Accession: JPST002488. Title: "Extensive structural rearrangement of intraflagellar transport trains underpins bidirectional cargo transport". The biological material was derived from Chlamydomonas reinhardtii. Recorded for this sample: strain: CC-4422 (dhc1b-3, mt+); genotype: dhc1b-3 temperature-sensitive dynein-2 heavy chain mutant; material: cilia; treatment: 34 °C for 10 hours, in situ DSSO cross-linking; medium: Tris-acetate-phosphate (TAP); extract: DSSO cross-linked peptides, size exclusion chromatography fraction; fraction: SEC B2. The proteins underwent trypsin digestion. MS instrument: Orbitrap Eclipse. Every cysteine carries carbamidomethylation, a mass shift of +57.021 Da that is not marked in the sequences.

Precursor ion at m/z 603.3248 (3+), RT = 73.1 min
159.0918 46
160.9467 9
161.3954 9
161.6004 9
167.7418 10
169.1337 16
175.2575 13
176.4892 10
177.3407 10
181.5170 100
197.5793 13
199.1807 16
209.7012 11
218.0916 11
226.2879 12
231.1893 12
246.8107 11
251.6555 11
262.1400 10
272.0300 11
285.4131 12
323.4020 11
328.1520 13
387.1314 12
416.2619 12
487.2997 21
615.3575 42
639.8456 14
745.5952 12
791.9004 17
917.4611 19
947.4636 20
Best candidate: LLSPDLYDYLQAAIGR (90%)
Bonds covered: 4 of 15
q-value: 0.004
Observed mass: 1806.953 Da
Residues the ladder does not order: L1-D8, Y9-L10, A13-R16
Fragment matches: a2 = 199.1807, y4 = 416.2619, y5 = 487.2997, y6 = 615.3575, b8 = 917.4611